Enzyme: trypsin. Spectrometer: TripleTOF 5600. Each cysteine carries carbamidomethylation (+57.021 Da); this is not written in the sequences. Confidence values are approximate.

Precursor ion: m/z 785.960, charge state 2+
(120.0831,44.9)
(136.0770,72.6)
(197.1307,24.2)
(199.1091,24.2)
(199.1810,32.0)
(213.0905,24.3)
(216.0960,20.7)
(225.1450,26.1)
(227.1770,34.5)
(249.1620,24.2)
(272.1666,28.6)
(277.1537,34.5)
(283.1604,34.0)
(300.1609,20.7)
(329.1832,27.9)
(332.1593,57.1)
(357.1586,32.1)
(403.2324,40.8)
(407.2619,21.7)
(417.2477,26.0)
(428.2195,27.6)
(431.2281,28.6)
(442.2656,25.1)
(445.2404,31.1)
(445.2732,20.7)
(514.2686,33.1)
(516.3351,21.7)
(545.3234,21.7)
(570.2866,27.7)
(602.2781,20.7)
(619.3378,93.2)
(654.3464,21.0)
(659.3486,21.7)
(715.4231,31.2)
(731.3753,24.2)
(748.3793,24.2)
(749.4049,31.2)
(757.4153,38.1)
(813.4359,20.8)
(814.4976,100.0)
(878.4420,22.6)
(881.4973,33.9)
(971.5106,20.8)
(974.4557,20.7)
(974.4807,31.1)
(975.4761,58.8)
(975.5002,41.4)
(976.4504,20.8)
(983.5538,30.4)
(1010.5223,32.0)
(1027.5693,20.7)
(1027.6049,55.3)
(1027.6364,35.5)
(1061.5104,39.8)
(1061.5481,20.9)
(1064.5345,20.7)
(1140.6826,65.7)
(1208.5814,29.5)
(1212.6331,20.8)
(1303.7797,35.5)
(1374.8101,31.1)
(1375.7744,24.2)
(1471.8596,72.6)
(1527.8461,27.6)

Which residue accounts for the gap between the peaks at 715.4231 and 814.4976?
Difference 99.0745, in line with valine (V) (residue mass 99.0684).

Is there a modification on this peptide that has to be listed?
No, none to report.

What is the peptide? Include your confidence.
VPAYLNVVDIAGLVK (prob. 99%)

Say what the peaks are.
- 136.0770: Imm-Y
- 197.1307: b2
- 332.1593: int. PAY
- 403.2324: a4
- 431.2281: b4
- 445.2404: int. PAYL
- 715.4231: y7
- 757.4153: b7
- 814.4976: y8
- 971.5106: b9
- 1027.6049: y10
- 1140.6826: y11
- 1212.6331: b12
- 1303.7797: y12
- 1374.8101: y13
- 1471.8596: y14
Apparently also in the isolation window: LLLSQIEQGYFSPEEPDLFK (3+, m/z 785.07): y3 407.2619, y5 619.3378, y6 748.3793, y8 974.4807, y9 1061.5104, y10 1208.5814